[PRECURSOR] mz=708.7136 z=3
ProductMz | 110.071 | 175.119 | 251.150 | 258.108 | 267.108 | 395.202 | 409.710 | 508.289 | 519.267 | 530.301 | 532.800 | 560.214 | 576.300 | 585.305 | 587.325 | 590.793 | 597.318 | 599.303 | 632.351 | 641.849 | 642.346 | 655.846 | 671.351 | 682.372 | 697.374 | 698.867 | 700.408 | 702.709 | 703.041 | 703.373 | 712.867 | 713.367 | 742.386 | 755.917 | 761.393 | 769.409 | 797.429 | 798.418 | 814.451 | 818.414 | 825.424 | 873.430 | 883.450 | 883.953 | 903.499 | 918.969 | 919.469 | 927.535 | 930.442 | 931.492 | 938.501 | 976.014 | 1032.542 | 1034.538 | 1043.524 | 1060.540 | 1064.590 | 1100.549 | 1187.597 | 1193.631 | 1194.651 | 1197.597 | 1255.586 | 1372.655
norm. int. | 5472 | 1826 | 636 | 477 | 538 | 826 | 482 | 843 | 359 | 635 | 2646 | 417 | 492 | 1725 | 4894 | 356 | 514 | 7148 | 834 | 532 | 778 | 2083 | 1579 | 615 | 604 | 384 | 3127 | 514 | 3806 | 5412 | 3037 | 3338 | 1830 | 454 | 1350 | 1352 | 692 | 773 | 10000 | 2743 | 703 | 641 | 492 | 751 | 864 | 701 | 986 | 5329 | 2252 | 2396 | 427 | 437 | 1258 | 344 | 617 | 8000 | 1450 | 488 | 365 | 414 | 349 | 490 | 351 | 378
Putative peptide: RAFSGLEGLEHLNLGGNAIR (99%)
Modified residues: none; Theoretical neutral mass: 2123.1236 Da; Precursor mass error: -2.2 ppm; Matched intensity: 82%; Bonds covered: 14 of 19; From protein: Leucine-rich repeats and immunoglobulin-like domains protein 1 (LRIG1, Q96JA1); Location: 400-419; Organism: Homo sapiens
Peak assignments: y8 814.451 | b10 1060.540 | b11++ 599.303 | Imm-H 110.071 | parent-NH3+++ isotope 703.373 | y9 927.535 | y6 587.325 | parent-NH3+++ 703.041 | b13++ isotope 713.367 | y7 700.408 | b13++ 712.867 | b8 818.414 | y10++ 532.800 | b9 931.492 | b12++ 655.846 | y1 175.119 | y10 1064.590 | b14++ 769.409 | b7 761.393 | a10 1032.542 | b18++ isotope 919.469 | a9 903.499 | b6 632.351 | b17++ isotope 883.953 | b18++ 918.969 | y8-NH3 797.429 | internal HL 251.150 | y5 530.301 | y13++ 682.372 | internal EH 267.108 | y11++ 597.318 | parent-H2O+++ 702.709 | b17++ 883.450 | b11 1197.597 | b8++ 409.710 | y11 1193.631 | b5 519.267 | b11-NH3++ 590.793

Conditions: Organism(s): Homo sapiens. Digestion was done with trypsin. Fragmentation technique: HCD.